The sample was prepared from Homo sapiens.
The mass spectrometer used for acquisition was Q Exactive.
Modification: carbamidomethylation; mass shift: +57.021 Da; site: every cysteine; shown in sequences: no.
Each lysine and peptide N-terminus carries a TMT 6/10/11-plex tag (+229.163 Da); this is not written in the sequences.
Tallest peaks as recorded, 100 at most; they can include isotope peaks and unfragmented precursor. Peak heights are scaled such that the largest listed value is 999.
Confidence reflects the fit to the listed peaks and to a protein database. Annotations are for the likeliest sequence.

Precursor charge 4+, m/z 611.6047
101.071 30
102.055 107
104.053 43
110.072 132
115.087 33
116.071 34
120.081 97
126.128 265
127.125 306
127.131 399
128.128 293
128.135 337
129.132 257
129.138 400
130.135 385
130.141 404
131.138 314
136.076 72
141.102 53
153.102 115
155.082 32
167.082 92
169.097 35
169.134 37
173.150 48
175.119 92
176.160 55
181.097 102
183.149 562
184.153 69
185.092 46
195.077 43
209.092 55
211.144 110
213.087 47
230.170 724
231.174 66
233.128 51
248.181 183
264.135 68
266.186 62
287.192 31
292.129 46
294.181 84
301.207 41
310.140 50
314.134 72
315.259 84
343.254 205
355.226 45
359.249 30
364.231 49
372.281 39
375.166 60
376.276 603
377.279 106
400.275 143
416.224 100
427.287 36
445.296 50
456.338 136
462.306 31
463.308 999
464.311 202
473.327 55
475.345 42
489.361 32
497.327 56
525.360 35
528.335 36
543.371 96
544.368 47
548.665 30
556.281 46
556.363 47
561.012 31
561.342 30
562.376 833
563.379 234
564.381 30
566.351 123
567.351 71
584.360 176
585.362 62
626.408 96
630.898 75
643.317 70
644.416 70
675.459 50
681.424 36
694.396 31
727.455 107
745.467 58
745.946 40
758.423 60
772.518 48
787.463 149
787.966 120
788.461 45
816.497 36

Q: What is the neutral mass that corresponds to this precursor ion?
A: Result 2442.390 Da; calc: (m/z − 1.00728) × 4.

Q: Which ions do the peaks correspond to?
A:
y1: 376.276
y2: 463.308
y3: 562.376
y4: 675.459
y5: 772.518
b1: 343.254
b2: 456.338
b3: 543.371
b4: 644.416
b5: 745.467
b6: 816.497
b8++: 630.898
b9++: 681.424
b10++: 745.946
y1-NH3: 359.249
y2-H2O: 445.296
y3-H2O: 544.368
b3-H2O: 525.360
b4-H2O: 626.408
b5-H2O: 727.455
b11-H3PO4++: 787.463
a1: 315.259
int PI-CO: 183.149
int PI: 211.144
E immonium: 102.055
whole tag: 230.170
reporter ion: 126.128
reporter ion: 127.125
reporter ion: 127.131
reporter ion: 128.128
reporter ion: 128.135
reporter ion: 129.132
reporter ion: 129.138
reporter ion: 130.135
reporter ion: 130.141
reporter ion: 131.138
int PI-CO M+1: 184.153
whole tag M+1: 231.174
y1 M+1: 377.279
y2 M+1: 464.311
y3 M+1: 563.379
y3 M+2: 564.381
b11-H3PO4++ M+1: 787.966
b11-H3PO4++ M+2: 788.461

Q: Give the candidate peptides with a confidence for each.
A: IISTTASKTET(ph)PIVSK (0.90) / IISTTASKT(ph)ETPIVSK (0.05)
Same sequence; the site is what is uncertain.